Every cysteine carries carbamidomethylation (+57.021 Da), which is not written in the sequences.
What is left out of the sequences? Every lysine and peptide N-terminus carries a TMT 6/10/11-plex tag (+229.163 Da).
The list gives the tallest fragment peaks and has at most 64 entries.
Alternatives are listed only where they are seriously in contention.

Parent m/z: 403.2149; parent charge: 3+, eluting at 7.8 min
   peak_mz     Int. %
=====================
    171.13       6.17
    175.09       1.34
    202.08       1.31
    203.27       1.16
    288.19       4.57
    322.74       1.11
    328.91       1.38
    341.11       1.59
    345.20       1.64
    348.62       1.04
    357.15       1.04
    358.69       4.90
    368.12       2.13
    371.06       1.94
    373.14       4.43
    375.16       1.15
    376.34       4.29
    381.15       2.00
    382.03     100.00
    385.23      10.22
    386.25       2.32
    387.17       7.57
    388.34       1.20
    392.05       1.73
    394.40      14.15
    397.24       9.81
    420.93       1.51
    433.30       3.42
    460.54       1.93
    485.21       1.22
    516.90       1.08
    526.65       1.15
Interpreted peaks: 376.34 (y3), 433.30 (y7(2+)), 373.14 (b4(2+)), 397.24 (precursor-H2O(3+))
Putative IDs:
1. LLCESSNR, 90%
Molecular formula: C46[13C]4H87N14[15N]O17S | Error: -0.1 ppm | Bond coverage: 3 of 7 | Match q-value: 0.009 | Protein: Alsin (ALS2, Q96Q42) | Protein's organism: Homo sapiens | Precursor neutral mass: 1206.623 Da

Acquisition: Sampled organism(s): Homo sapiens. Experimental condition: run type: fraction series; material: hiPSC-derived pancreatic endocrine cells and adult pancreatic islets (mixed in TMT pool); extract: basic pH reversed-phase peptide fraction. Peptides were generated by digestion with trypsin. Instrument: Orbitrap Fusion; fragmentation: CID. The fragment scans are low resolution (about ±0.5 m/z).